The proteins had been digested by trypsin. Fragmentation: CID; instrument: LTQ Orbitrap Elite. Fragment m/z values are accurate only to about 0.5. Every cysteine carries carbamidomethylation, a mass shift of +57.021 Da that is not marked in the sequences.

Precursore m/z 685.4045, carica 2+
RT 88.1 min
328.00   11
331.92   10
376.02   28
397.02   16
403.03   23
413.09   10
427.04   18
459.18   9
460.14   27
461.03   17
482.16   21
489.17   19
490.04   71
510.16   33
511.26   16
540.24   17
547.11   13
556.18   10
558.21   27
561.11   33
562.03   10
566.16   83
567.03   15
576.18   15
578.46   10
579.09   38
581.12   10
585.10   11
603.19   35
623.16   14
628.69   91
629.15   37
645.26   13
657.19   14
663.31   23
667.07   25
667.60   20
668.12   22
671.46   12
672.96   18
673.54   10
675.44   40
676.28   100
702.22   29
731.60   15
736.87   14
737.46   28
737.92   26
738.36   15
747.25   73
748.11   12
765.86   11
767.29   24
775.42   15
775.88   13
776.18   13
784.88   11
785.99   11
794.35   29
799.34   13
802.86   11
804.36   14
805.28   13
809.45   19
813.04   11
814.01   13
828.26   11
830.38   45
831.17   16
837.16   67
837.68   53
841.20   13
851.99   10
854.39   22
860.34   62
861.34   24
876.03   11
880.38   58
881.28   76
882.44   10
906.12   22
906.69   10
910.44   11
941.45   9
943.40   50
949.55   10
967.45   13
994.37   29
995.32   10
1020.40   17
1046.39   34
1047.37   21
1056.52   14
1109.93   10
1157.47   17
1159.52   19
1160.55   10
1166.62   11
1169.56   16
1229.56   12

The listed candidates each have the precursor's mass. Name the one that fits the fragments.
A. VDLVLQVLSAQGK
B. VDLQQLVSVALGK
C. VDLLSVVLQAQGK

A.

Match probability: 0.99
Peak annotations:
ion	m/z
b3	328.00
y3	331.92
y4	403.03
b4	427.04
y5	490.04
b5	540.24
y6	603.19
prec-18^2	676.28
y7	702.22
b7	767.29
y8	830.38
b8	880.38
y9	943.40
b9	967.45
b11	1166.62